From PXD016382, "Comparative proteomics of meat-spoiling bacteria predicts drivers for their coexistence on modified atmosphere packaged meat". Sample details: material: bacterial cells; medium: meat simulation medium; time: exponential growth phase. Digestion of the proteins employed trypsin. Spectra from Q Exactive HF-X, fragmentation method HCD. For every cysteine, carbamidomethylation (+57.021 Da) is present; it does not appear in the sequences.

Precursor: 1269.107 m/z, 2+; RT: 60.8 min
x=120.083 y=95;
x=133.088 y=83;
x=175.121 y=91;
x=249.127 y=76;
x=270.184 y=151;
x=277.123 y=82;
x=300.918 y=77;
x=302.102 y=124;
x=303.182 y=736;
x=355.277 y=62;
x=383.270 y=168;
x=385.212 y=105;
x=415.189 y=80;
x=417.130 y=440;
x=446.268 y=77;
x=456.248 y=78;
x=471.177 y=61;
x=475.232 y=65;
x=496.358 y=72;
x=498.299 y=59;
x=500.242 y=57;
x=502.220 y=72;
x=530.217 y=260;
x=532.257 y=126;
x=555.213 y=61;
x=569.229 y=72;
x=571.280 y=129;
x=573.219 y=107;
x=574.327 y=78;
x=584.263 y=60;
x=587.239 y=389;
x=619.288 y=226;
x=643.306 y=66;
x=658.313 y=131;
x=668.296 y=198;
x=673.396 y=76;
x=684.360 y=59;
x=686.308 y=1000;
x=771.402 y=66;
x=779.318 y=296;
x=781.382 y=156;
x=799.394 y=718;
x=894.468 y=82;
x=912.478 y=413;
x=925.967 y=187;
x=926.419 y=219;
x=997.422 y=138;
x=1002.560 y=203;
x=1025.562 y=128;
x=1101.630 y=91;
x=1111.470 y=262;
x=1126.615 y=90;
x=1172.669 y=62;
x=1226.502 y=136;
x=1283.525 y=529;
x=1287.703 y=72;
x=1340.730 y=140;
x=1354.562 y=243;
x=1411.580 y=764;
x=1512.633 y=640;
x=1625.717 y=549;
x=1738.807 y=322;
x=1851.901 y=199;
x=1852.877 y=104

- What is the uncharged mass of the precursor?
  Applying (m/z − 1.00728) × 2 yields 2536.199 Da.

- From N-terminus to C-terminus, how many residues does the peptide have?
  Its length is 25 residues.

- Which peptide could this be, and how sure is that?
  DDADIGVIILTGAGDNAFCSGGDQR
ID confidence: 0.99
Other contenders: -

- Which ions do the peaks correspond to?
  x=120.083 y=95 imm. F;
x=133.088 y=83 ?;
x=175.121 y=91 y1;
x=249.127 y=76 ?;
x=270.184 y=151 internal IGV;
x=277.123 y=82 ?;
x=300.918 y=77 ?;
x=302.102 y=124 b3;
x=303.182 y=736 y2;
x=355.277 y=62 ?;
x=383.270 y=168 internal IGVI;
x=385.212 y=105 internal DIGV;
x=415.189 y=80 internal DADI;
x=417.130 y=440 b4;
x=446.268 y=77 ?;
x=456.248 y=78 ?;
x=471.177 y=61 ?;
x=475.232 y=65 y4;
x=496.358 y=72 ?;
x=498.299 y=59 ?;
x=500.242 y=57 ?;
x=502.220 y=72 a5;
x=530.217 y=260 b5;
x=532.257 y=126 y5;
x=555.213 y=61 ?;
x=569.229 y=72 b6-H2O;
x=571.280 y=129 ?;
x=573.219 y=107 ?;
x=574.327 y=78 ?;
x=584.263 y=60 ?;
x=587.239 y=389 b6;
x=619.288 y=226 y6;
x=643.306 y=66 ?;
x=658.313 y=131 a7;
x=668.296 y=198 b7-H2O;
x=673.396 y=76 ?;
x=684.360 y=59 ?;
x=686.308 y=1000 b7;
x=771.402 y=66 a8;
x=779.318 y=296 y7;
x=781.382 y=156 b8-H2O;
x=799.394 y=718 b8;
x=894.468 y=82 b9-H2O;
x=912.478 y=413 b9;
x=925.967 y=187 ?;
x=926.419 y=219 ?;
x=997.422 y=138 y9;
x=1002.560 y=203 ?;
x=1025.562 y=128 b10;
x=1101.630 y=91 ?;
x=1111.470 y=262 y10;
x=1126.615 y=90 b11;
x=1172.669 y=62 ?;
x=1226.502 y=136 y11;
x=1283.525 y=529 y12;
x=1287.703 y=72 ?;
x=1340.730 y=140 ?;
x=1354.562 y=243 y13;
x=1411.580 y=764 y14;
x=1512.633 y=640 y15;
x=1625.717 y=549 y16;
x=1738.807 y=322 y17;
x=1851.901 y=199 y18;
x=1852.877 y=104 ?

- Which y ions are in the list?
  y1, y2, y4, y5, y6, y7, y9, y10, y11, y12, y13, y14, y15, y16, y17 and y18.

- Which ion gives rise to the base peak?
  The peak at m/z 686.308 belongs to b7, i.e. the first 7 residues (DDADIGV), charge 1+.